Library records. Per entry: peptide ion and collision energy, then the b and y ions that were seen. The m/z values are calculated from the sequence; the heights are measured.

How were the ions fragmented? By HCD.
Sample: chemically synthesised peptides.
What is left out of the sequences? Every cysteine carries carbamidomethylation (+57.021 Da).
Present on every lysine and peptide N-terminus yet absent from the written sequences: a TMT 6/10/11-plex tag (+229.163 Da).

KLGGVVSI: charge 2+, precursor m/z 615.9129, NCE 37
(132.102 m/z, 40) <y1>
(219.134 m/z, 180) <y2>
(318.202 m/z, 20) <y3>
(407.781 m/z, 370) <b4^2+>
(457.315 m/z, 999) <b5^2+>
(506.850 m/z, 569) <b6^2+>
(550.366 m/z, 230) <b7^2+>
(587.428 m/z, 30) <b1>
(814.555 m/z, 30) <b4>
(913.624 m/z, 50) <b5>
(1012.692 m/z, 20) <b6>

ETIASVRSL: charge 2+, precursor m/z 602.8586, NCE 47
(132.102 m/z, 170) <y1>
(219.134 m/z, 180) <y2>
(359.213 m/z, 689) <b1>
(375.235 m/z, 120) <y3>
(460.260 m/z, 999) <b2>
(474.303 m/z, 80) <y4>
(493.795 m/z, 90) <b7^2+>
(537.311 m/z, 50) <b8^2+>
(561.336 m/z, 100) <y5>
(573.345 m/z, 799) <b3>
(632.373 m/z, 190) <y6>
(644.382 m/z, 919) <b4>
(731.414 m/z, 609) <b5>
(745.457 m/z, 80) <y7>
(830.482 m/z, 80) <b6>
(846.504 m/z, 220) <y8>

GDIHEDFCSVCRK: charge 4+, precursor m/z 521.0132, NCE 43
(287.192 m/z, 30) <b1>
(326.684 m/z, 80) <b4^2+>
(376.276 m/z, 100) <y1>
(391.206 m/z, 30) <b5^2+>
(402.219 m/z, 999) <b2>
(439.758 m/z, 30) <y5^2+>
(448.719 m/z, 130) <b6^2+>
(515.303 m/z, 350) <b3>
(519.773 m/z, 50) <y6^2+>
(522.253 m/z, 30) <b7^2+>
(522.917 m/z, 30) <y10^3+>
(593.307 m/z, 140) <y7^2+>
(650.821 m/z, 100) <y8^2+>
(652.362 m/z, 20) <b4>
(715.342 m/z, 120) <y9^2+>
(783.871 m/z, 10) <y10^2+>

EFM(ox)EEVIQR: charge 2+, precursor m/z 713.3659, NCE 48
(175.119 m/z, 999) <y1>
(303.178 m/z, 200) <y2>
(359.213 m/z, 919) <b1>
(416.262 m/z, 120) <y3>
(506.281 m/z, 440) <b2>
(515.330 m/z, 270) <y4>
(644.373 m/z, 160) <y5>
(653.317 m/z, 60) <b3>
(773.415 m/z, 50) <y6>
(782.359 m/z, 70) <b4>
(911.402 m/z, 40) <b5>

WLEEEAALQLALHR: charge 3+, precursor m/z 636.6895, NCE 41
(175.119 m/z, 420) <y1>
(305.195 m/z, 10) <y5^2+>
(312.178 m/z, 160) <y2>
(416.250 m/z, 260) <b1>
(425.262 m/z, 210) <y3>
(496.299 m/z, 490) <y4>
(529.334 m/z, 390) <b2>
(609.383 m/z, 609) <y5>
(658.376 m/z, 639) <b3>
(737.442 m/z, 559) <y6>
(787.419 m/z, 789) <b4>
(850.526 m/z, 320) <y7>
(916.461 m/z, 999) <b5>
(921.563 m/z, 200) <y8>
(987.498 m/z, 649) <b6>
(992.600 m/z, 70) <y9>
(1058.536 m/z, 480) <b7>
(1121.643 m/z, 10) <y10>
(1171.620 m/z, 60) <b8>